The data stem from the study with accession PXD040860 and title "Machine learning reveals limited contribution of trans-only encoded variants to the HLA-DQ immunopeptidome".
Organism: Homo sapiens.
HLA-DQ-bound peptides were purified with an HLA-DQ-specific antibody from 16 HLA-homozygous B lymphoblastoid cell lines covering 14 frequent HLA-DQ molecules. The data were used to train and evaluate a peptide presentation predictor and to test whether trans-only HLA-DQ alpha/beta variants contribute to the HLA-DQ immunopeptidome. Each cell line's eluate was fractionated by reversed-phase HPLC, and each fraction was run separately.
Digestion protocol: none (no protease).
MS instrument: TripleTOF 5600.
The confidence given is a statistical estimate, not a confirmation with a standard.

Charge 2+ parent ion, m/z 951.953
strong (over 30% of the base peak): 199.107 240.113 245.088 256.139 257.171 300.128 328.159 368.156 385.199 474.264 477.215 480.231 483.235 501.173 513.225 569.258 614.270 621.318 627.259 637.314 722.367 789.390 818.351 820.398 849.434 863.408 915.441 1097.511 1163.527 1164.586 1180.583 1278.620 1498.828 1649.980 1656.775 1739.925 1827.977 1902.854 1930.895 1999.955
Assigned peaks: 199.107: b2, 328.159: b3, 513.225: y4, 614.270: y5, 627.259: b6, 1163.527: y10, 1656.775: b15, 1902.854: p
ID: TPEPSDIFSCIVTHEID
How sure: very likely, 90%
Chemical formula: C83H127N19O30S
Share of listed intensity explained: 25%
Taxon: Homo sapiens
Measured neutral mass: 1901.891 Da
Residues the ladder does not order: T1-P2, P4-D6, F8-V12, H14-E15, I16-D17